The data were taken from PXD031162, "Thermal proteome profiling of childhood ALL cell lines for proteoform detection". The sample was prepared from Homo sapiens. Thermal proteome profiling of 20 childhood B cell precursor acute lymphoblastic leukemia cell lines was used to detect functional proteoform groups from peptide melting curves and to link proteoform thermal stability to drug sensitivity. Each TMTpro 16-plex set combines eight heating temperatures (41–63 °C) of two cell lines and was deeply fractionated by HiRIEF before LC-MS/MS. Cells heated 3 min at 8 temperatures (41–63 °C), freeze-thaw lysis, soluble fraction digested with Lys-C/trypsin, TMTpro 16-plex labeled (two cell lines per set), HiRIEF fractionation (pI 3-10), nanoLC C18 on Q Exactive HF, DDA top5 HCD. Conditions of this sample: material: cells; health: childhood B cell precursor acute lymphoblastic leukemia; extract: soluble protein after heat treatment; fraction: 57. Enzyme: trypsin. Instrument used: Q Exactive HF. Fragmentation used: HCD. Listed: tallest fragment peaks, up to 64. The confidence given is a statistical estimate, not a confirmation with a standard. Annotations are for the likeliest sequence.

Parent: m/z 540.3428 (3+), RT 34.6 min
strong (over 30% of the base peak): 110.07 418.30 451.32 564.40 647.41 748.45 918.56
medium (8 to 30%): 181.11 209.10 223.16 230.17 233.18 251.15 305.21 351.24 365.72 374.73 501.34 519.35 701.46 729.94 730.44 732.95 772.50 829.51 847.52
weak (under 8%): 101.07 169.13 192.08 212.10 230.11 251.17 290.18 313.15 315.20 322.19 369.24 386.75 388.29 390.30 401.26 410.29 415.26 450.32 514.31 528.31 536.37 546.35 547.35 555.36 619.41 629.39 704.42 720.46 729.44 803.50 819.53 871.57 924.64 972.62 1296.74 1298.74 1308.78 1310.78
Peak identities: 451.32: y1 +K(tmtpro) | 564.40: y2 +L | 701.46: y3 +H | 351.24: y3 2+ | 772.50: y4 +A | 386.75: y4 2+ | 871.57: y5 +V | 972.62: y6 +T | 418.30: b1 +(tmtpro)-L | 519.35: b2 +T | 647.41: b3 +Q | 748.45: b4 +T | 847.52: b5 +V | 918.56: b6 +A | 528.31: b7 2+ +H | 501.34: b2-H2O | 629.39: b3-H2O | 730.44: b4-H2O | 829.51: b5-H2O | 390.30: a1 | 619.41: a3 | 720.46: a4 | 819.53: a5 | 181.11: internal AH-CO | 209.10: internal AH | 212.10: internal TQ-H2O | 223.16: internal HL-CO | 230.11: internal TQ | 251.15: internal HL | 322.19: internal AHL | 101.07: imm. Q | 110.07: imm. H | 305.21: cleaved tag
Potential peptides:
1. (tmtpro)-LTQTVAHLK(tmtpro)	99%
Modified residues: a TMTpro tag on the N-terminus and a TMTpro tag on K9
Molecular formula: C61[13C]14H129N15[15N]4O19
Precursor mass error: +0.2 ppm
Intensity explained: 81%
Bond coverage: 8 of 8
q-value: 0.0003
Source protein: Ubiquitin-like protein ISG15 (ISG15, P05161)
Neutral mass: 1618.007 Da
Order not shown by the fragments: none